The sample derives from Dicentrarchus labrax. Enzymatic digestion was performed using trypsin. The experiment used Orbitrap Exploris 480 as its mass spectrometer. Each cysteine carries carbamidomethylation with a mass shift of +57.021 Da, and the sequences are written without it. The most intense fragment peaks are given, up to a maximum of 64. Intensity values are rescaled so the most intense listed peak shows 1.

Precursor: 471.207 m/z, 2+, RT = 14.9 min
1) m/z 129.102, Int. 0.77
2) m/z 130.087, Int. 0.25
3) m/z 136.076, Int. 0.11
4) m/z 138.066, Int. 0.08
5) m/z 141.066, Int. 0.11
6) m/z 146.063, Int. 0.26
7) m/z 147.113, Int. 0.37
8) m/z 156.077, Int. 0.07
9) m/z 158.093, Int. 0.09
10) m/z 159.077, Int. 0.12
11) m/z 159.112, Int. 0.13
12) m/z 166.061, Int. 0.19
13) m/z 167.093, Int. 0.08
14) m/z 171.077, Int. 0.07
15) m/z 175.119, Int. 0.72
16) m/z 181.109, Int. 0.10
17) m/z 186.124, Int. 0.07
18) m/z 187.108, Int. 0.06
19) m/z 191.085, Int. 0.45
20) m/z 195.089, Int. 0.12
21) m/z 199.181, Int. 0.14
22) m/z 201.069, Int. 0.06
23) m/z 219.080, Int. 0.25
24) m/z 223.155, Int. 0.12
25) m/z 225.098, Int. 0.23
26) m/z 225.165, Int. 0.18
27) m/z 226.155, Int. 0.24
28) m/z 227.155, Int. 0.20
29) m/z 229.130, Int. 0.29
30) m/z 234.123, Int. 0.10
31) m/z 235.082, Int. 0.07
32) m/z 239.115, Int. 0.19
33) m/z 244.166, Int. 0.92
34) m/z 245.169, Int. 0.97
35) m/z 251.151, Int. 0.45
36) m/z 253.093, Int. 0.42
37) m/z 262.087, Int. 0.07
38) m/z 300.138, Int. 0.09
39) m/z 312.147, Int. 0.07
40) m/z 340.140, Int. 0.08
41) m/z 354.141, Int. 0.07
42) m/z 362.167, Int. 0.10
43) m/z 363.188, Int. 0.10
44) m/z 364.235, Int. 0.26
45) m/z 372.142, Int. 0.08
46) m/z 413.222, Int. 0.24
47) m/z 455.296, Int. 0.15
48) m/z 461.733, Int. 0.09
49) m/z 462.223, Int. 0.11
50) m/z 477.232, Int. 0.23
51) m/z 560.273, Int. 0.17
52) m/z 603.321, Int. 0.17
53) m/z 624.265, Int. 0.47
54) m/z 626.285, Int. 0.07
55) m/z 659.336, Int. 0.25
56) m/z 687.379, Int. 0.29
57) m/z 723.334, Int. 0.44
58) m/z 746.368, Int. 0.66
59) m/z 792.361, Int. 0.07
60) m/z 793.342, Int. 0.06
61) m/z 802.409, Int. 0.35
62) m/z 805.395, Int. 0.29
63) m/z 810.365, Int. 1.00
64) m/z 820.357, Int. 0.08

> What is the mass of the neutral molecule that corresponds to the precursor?
(m/z − 1.00728) × 2 = 940.399 Da.

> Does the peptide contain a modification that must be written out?
Yep: oxidation on M4.

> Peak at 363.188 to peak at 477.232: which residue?
They sit 114.044 apart, and that matches asparagine (N) (residue mass 114.043).

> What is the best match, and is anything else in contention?
MSVM[Oxidation]NSEK (0.99)

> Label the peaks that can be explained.
147.113: y1 | 363.188: y3 | 477.232: y4 | 624.265: y5 | 723.334: y6 | 362.167: y6^2+ | 810.365: y7 | 219.080: b2 | 129.102: y1-H2O | 130.087: y1-NH3 | 659.336: y6-CH4SO | 746.368: y7-CH4SO | 792.361: y7-H2O | 793.342: y7-NH3 | 201.069: b2-H2O | 300.138: b3-H2O | 191.085: a2

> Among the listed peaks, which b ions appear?
b2.

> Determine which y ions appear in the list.
y1, y3, y4, y5, y6 and y7.

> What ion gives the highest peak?
The peak at m/z 810.365 is y7: the last 7 residues (SVMNSEK), charge 1+.

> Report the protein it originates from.
Vitellogenin domain-containing protein (pum2, A0A8C4GTF6), residues 2910 to 2917.